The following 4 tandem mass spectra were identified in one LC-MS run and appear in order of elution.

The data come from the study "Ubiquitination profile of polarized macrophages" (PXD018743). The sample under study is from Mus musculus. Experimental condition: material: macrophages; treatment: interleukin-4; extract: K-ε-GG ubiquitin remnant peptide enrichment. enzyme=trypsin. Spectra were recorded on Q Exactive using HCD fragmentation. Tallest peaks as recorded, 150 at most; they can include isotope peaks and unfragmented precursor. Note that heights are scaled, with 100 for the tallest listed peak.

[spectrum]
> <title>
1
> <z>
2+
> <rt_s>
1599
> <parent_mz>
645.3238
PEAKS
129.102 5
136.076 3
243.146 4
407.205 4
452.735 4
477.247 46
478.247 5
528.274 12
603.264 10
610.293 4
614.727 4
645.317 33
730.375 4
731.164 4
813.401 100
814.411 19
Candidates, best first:
1. AYK[GG]PIGNC[Carbamidomethyl]PR [0.90]
Modified residues: a diglycine remnant of ubiquitin on K3 and carbamidomethylation on C8
Annotation: y5+ (603.264) | y7+ (813.401) | y7++ (407.205) | y8++ (528.274) | b3+ (477.247) | immonium Y (136.076) | b3+ iso1 (478.247) | y7+ iso1 (814.411)

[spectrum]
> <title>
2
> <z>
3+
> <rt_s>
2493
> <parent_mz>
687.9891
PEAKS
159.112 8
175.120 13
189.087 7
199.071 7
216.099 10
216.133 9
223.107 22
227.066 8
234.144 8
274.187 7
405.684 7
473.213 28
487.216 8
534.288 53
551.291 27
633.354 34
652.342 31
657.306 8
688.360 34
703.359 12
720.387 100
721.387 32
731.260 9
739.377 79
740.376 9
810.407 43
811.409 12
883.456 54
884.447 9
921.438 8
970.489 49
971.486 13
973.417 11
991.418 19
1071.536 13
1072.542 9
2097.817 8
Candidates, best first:
1. EDK[GG]HFGYTSYSVSNSVK [0.90]
Modified residues: a diglycine remnant of ubiquitin on K3
Annotation: y5+ (534.288) | y6+ (633.354) | y7+ (720.387) | y8+ (883.456) | y9+ (970.489) | y10+ (1071.536) | b3+ (487.216) | b7+ (991.418) | y7-NH3+ (703.359) | b2-H2O+ (227.066) | b6-H2O++ (405.684) | b7-H2O+ (973.417) | int TS (189.087) | y7+ iso1 (721.387) | y9+ iso1 (971.486) | y10+ iso1 (1072.542)

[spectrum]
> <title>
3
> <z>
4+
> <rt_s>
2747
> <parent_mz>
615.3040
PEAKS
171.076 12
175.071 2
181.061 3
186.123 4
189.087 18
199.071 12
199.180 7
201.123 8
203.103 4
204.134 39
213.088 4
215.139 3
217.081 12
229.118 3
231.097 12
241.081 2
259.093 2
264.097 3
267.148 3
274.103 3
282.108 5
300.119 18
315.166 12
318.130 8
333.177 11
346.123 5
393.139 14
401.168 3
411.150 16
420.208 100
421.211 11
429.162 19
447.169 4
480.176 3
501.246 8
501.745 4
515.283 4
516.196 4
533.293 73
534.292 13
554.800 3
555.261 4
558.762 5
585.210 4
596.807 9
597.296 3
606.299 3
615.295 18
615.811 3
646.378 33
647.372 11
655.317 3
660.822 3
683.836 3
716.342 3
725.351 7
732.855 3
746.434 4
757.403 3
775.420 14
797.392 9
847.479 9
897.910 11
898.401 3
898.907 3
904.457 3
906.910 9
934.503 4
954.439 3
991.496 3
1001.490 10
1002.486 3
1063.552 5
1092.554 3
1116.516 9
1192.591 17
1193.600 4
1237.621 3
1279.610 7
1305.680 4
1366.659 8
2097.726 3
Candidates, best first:
1. ESTESSPGK[GG]HLVTSEELISEGK [0.99]
Modified residues: a diglycine remnant of ubiquitin on K9
Annotation: y2+ (204.134) | y3+ (333.177) | y4+ (420.208) | y5+ (533.293) | y5++ (267.148) | y6+ (646.378) | y7+ (775.420) | y8+ (904.457) | y9+ (991.496) | y10+ (1092.554) | b2+ (217.081) | b3+ (318.130) | b4+ (447.169) | b12+ (1366.659) | b12++ (683.836) | b16++ (906.910) | y2-H2O+ (186.123) | y3-H2O+ (315.166) | y5-H2O+ (515.283) | y7-H2O+ (757.403) | b2-H2O+ (199.071) | b3-H2O+ (300.119) | b4-H2O+ (429.162) | b5-H2O+ (516.196) | b13-H2O++ (725.351) | b16-H2O++ (897.910) | b16-NH3++ (898.401) | b17-H2O++ (954.439) | a2+ (189.087) | int SS (175.071) | int VT (201.123) | int TE-CO (203.103) | int TE-H2O (213.088) | int TE (231.097) | int EE-H2O (241.081) | int EE (259.093) | int SEG (274.103) | int SEE (346.123) | int ESSP (401.168) | int PGK[GG]HLV (746.434) | y4+ iso1 (421.211) | y5+ iso1 (534.292) | b16-NH3++ iso1 (898.907)

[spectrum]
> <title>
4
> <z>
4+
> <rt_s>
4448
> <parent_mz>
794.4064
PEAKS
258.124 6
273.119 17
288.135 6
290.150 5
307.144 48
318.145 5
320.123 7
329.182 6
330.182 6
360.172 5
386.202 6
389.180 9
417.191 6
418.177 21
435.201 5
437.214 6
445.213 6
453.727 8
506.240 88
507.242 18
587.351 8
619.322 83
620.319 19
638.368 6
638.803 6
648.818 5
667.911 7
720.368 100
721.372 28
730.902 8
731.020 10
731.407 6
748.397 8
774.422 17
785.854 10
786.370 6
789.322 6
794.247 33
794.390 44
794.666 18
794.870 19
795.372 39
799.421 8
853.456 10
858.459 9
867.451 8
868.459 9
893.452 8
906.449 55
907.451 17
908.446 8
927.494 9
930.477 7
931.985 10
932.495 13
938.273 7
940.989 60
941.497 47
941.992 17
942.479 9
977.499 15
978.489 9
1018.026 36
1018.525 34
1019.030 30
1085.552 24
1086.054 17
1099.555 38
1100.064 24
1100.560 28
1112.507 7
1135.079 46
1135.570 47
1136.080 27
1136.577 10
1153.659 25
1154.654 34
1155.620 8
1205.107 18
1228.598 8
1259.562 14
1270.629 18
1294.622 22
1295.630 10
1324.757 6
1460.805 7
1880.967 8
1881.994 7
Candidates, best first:
1. ASNLNLIGRPSTVHSWFPGYAWTIAQC[Carbamidomethyl]K [0.99]
Modified residues: carbamidomethylation on C27
Annotation: y2+ (307.144) | y3+ (435.201) | y4+ (506.240) | y5+ (619.322) | y6+ (720.368) | y7+ (906.449) | y7++ (453.727) | y8+ (977.499) | y11+ (1294.622) | y24+++ (930.477) | b3+ (273.119) | b4+ (386.202) | b14+ (1460.805) | b14++ (730.902) | b15++ (774.422) | b16++ (867.451) | b17+ (1880.967) | b17++ (940.989) | b19++ (1018.026) | b20++ (1099.555) | b21++ (1135.079) | y3-H2O+ (417.191) | y3-NH3+ (418.177) | y7-NH3++ (445.213) | y11-H2O++ (638.803) | b16-H2O++ (858.459) | b17-H2O++ (931.985) | int AW (258.124) | int WT (288.135) | int PGY (318.145) | int PGYA (389.180) | y4+ iso1 (507.242) | y6+ iso1 (721.372) | b14++ iso1 (731.407) | y7+ iso1 (907.451) | b17-H2O++ iso1 (932.495) | b17++ iso1 (941.497) | b17++ iso2 (941.992) | b19++ iso1 (1018.525) | b19++ iso2 (1019.030) | b20++ iso1 (1100.064) | b20++ iso2 (1100.560) | y11+ iso1 (1295.630)